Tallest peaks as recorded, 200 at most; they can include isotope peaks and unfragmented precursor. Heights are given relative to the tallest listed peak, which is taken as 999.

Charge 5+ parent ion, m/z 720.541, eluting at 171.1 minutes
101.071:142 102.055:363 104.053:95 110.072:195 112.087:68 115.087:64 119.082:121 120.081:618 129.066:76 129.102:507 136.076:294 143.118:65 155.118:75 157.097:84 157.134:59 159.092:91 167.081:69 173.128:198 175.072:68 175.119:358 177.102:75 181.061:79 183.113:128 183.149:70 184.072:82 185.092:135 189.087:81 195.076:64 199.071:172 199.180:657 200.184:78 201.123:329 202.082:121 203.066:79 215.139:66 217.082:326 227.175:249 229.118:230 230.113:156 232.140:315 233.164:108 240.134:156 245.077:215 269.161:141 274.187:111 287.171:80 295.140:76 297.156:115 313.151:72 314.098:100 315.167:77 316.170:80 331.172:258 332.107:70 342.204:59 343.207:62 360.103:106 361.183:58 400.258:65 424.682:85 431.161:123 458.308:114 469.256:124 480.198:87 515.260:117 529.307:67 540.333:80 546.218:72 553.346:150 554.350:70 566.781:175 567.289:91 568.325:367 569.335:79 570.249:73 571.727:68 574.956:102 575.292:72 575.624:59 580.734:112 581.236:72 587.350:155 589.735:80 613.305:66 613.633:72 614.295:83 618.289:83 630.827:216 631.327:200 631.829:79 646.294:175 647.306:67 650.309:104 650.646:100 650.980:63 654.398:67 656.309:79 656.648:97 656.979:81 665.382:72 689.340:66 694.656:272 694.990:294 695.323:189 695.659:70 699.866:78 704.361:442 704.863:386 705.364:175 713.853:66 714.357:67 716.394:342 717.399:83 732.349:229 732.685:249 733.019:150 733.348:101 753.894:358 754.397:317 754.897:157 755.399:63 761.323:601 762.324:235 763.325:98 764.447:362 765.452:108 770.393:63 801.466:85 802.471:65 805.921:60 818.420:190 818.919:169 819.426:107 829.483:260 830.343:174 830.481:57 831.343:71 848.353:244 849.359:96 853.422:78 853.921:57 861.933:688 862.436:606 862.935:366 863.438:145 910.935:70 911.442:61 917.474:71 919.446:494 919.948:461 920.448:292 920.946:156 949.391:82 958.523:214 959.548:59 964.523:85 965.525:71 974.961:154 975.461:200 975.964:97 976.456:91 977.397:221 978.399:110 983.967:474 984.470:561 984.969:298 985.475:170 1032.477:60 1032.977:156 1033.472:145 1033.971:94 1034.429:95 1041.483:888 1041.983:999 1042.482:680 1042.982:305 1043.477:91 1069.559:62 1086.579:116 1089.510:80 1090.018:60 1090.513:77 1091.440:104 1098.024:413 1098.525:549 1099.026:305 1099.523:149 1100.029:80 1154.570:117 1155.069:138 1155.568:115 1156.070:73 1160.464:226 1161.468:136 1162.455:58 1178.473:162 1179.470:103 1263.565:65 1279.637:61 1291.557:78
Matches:
* SSRPSMDSEGGSLLLDEDSEVFKMLQENREGR 99%
Mods: none; Molecular formula: C147H240N44O57S2; Calculated monoisotopic mass: 3597.6675 Da; Share of listed intensity explained: 76%; Bond coverage: 25 of 31; Species: Homo sapiens; Observed mass: 3597.669 Da; Residues whose order the peaks leave open: P4-S5, M24-E27, N28-R29
Fragment assignments:
y17++ isotope: 1041.983
y17++: 1041.483
y14++: 861.933
y17++ 2nd isotope: 1042.482
internal LL-CO: 199.180
imm. F: 120.081
y14++ isotope: 862.436
b7: 761.323
y16++ isotope: 984.470
y18++ isotope: 1098.525
y15++: 919.446
y16++: 983.967
y15++ isotope: 919.948
y11++: 704.361
y18++: 1098.024
y11++ isotope: 704.863
y14++ 2nd isotope: 862.935
imm. E: 102.055
y12++: 753.894
y1: 175.119
internal SL: 201.123
internal SE: 217.082
y12++ isotope: 754.397
y2: 232.140
y18++ 2nd isotope: 1099.026
y17++ 3rd isotope: 1042.982
y16++ 2nd isotope: 984.969
y17+++ isotope: 694.990
y15++ 2nd isotope: 920.448
y17+++: 694.656
b3: 331.172
internal LL: 227.175
y18+++ isotope: 732.685
b8: 848.353
b7 isotope: 762.324
internal LD: 229.118
y18+++: 732.349
b12-H2O: 1160.464
b9: 977.397
y10++: 630.827
internal DE: 245.077
y16-NH3++: 975.461
y10++ isotope: 631.327
internal SL-CO: 173.128
y13++: 818.420
y17+++ 2nd isotope: 695.323
y11++ 2nd isotope: 705.364
y9++: 566.781
b6: 646.294
b8-H2O: 830.343
internal SE-H2O: 199.071
y16++ 3rd isotope: 985.475
y13++ isotope: 818.919
b12: 1178.473
y12++ 2nd isotope: 754.897
y17-NH3++: 1032.977
y15++ 3rd isotope: 920.946
y16-H2O++: 974.961
y18+++ 2nd isotope: 733.019
y18++ 3rd isotope: 1099.523
y17-NH3++ isotope: 1033.472
y14++ 3rd isotope: 863.438
imm. Q: 101.071
y19++ isotope: 1155.069
b12-H2O isotope: 1161.468
internal PS: 185.092
internal SL-H2O: 183.113
internal PSMD: 431.161
internal GGS: 202.082
b5: 515.260
y19++: 1154.570
y19++ 2nd isotope: 1155.568
b12-H2O++: 580.734
b9 isotope: 978.399
y13++ 2nd isotope: 819.426
internal DED: 360.103
b11: 1091.440
b12 isotope: 1179.470
y14+++: 574.956
y18+++ 3rd isotope: 733.348
internal DSE-H2O: 314.098
b7 2nd isotope: 763.325
y16+++ isotope: 656.648
y16-NH3++ isotope: 975.964
b8 isotope: 849.359
imm. M: 104.053
b10: 1034.429
y17-NH3++ 2nd isotope: 1033.971
y16-NH3++ 2nd isotope: 976.456
b9-H2O++: 480.198
b8++: 424.682
internal PS-CO: 157.097
y5-NH3: 614.295
internal GGS-H2O: 184.072
internal SE-CO: 189.087
y16+++ 2nd isotope: 656.979
y5++: 316.170
b12++: 589.735
y18-NH3++: 1089.510
internal DS: 203.066
y10++ 2nd isotope: 631.829
y16+++: 656.309
b13: 1291.557
internal LL-CO isotope: 200.184
y14-NH3++: 853.422
y18-NH3++ 2nd isotope: 1090.513
internal GGSL: 315.167
y19++ 3rd isotope: 1156.070
y14+++ isotope: 575.292
b12-H2O++ isotope: 581.236
b8-H2O isotope: 831.343
y17+++ 3rd isotope: 695.659
internal DSE: 332.107
y15-NH3++: 910.935
internal PS-H2O: 167.081
b2: 175.072
imm. R-NH3: 112.087
y15+++: 613.305
a13: 1263.565
y12++ 3rd isotope: 755.399
y15-NH3++ isotope: 911.442
y18-NH3++ isotope: 1090.018
y17-H2O++: 1032.477
y14+++ 2nd isotope: 575.624
internal LLD: 342.204
y3: 361.183
y14-NH3++ isotope: 853.921

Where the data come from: The sample comes from Homo sapiens. Recorded for this sample: material: peripheral blood mononuclear cells; treatment: inflammatory stimulation; extract: nuclear proteins; method: Q Exactive LC-MS/MS. Cleavage enzyme: trypsin. For these spectra the fragmentation method was HCD.